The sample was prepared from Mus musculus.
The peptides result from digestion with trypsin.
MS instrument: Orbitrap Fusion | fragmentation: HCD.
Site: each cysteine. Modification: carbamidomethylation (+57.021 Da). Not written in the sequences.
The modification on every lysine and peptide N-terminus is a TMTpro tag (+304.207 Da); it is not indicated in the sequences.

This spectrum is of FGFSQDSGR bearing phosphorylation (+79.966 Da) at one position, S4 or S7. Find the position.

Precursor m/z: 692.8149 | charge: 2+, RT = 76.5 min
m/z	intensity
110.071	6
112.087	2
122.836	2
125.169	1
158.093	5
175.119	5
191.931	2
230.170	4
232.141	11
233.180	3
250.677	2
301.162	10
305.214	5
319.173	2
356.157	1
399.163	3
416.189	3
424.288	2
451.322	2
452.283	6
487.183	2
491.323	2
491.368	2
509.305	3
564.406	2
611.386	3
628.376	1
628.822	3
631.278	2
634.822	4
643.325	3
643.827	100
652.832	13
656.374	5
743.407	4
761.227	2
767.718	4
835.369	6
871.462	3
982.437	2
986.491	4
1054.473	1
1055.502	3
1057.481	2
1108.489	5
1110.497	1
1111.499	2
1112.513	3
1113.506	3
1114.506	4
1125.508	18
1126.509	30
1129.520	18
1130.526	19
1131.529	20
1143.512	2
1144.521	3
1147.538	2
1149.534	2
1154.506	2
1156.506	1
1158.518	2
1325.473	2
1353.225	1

Localized to S7: FGFSQDS(+79.97)GR. Modification at S7 explains b4 at 743.407, b5 at 871.462 and b6 at 986.491; modification at S4 does not.

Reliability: 99%
Fragment assignments: 112.087 is imm. R-NH3, 158.093 is y1-NH3, 175.119 is y1, 232.141 is y2, 301.162 is y3-H3PO4, 305.214 is tag ion, 416.189 is y4-H3PO4, 424.288 is a1, 452.283 is b1, 509.305 is b2, 628.376 is a3, 631.278 is y6-H3PO4, 643.827 is parent-H3PO4 2+, 656.374 is b3, 743.407 is b4, 835.369 is y8-H3PO4, 871.462 is b5, 986.491 is b6